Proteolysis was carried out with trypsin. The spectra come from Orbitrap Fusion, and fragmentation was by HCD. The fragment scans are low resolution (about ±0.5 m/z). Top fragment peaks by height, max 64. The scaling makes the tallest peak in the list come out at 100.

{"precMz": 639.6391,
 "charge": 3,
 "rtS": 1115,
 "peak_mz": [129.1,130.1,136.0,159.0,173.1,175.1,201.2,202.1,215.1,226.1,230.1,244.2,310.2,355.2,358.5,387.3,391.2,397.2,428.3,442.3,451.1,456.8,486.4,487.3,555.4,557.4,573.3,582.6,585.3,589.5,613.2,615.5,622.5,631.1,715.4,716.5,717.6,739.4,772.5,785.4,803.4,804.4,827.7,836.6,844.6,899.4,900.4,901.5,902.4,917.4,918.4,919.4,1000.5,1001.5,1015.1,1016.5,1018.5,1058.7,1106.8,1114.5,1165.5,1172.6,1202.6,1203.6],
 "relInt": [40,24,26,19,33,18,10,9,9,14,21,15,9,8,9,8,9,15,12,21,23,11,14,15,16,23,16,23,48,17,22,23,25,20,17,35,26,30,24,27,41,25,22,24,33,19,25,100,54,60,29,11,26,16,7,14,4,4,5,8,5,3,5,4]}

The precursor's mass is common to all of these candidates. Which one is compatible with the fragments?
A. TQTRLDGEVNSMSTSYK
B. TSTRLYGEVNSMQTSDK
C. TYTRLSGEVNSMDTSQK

A, i.e. TQTRLDGEVNSMSTSYK. Tally of matched b and y ions: 21 for A, 3 for B and 1 for C.

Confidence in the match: 99%
What each peak is:
y(2): 310.2
y(3): 397.2
y(5): 585.3
y(7): 803.4
y(8): 917.4
y(9): 1016.5
y(10)²⁺: 573.3
y(11): 1202.6
y(15)²⁺: 844.6
b(2): 230.1
b(4): 487.3
b(4)²⁺: 244.2
b(6): 715.4
b(6)²⁺: 358.5
b(7): 772.5
b(8): 901.5
b(9): 1000.5
b(10): 1114.5
y(1)-H2O: 129.1
b(8)-H2O²⁺: 442.3
y(8)-H2O or y(16)-H2O²⁺: 899.4
immonium Y: 136.0
b(8)+i: 902.4
y(8)+i: 918.4
b(9)+i: 1001.5
y(11)+i: 1203.6